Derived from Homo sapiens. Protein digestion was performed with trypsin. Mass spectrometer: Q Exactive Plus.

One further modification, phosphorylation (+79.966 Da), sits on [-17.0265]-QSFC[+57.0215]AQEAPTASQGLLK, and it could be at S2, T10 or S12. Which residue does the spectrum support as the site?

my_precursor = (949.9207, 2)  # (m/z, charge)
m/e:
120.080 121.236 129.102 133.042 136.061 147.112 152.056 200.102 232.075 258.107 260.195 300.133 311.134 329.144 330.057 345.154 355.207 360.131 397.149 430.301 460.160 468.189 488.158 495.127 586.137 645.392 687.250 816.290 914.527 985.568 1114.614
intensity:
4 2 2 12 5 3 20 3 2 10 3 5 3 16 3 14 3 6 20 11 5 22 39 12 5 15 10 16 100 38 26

The site of modification is S2; the peptide is [-17.0265]-QS[+79.9663]FC[+57.0215]AQEAPTASQGLLK. Agreement with y9 at 914.527, y10 at 985.568 and y11 at 1114.614 is found for S2 but not for T10. Fits S2, not S12: y9 at 914.527, y10 at 985.568 and y11 at 1114.614.

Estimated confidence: 99%
Fragment ions: 120.08 Imm-F; 129.10 y1-18; 133.04 Imm-C(cam); 147.11 y1; 200.10 AQ internal; 232.08 C[+57.0215]A internal; 258.11 QE internal; 260.20 y2; 311.13 AQE-18 internal; 329.14 AQE internal; 360.13 C[+57.0215]AQ internal; 430.30 y4; 488.16 b4-98; 586.14 b4; 645.39 y6; 687.25 b6-98; 816.29 b7-98; 914.53 y9; 985.57 y10; 1114.61 y11